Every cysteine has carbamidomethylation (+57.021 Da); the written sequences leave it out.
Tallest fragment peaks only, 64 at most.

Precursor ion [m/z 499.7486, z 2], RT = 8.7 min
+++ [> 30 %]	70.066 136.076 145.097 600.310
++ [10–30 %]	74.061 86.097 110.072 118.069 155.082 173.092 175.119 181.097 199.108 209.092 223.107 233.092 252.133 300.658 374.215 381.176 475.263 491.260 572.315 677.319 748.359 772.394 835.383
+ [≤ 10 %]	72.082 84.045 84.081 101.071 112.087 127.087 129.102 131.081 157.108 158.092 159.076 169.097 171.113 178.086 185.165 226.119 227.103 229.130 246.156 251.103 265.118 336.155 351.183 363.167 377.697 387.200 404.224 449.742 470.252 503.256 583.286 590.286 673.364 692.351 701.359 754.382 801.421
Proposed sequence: EPATPEQAR
How sure: 0.99
Formula: C41H67N13O16 | Backbone bonds with an ion: 7 of 8 | Protein's organism: Myxococcus xanthus
Marked peaks: 175.119 y1, 246.156 y2, 374.215 y3, 503.256 y4, 252.133 y4++, 600.310 y5, 300.658 y5++, 701.359 y6, 351.183 y6++, 772.394 y7, 227.103 b2, 157.108 y1-H2O, 158.092 y1-NH3, 229.130 y2-NH3, 583.286 y5-NH3, 754.382 y7-H2O, 377.697 y7-H2O++, 209.092 b2-H2O, 381.176 b4-H2O, 199.108 a2, 145.097 int AT-CO, 155.082 int AT-H2O, 169.097 int PA, 173.092 int AT, 70.066 P immonium, 74.061 T immonium, 84.045 E-H2O immonium, 101.071 Q immonium, 112.087 R-NH3 immonium
Probable co-eluting peptide: TPGATPTQAR/2 at m/z 500.26, with 475.263 y4, 572.315 y5, 673.364 y6, 801.421 y8

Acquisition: The material is from Myxococcus xanthus DK 1622. Recorded for this sample: strain: DK1622 derivative. Proteins were subjected to digestion with trypsin. Spectrometer: Q Exactive.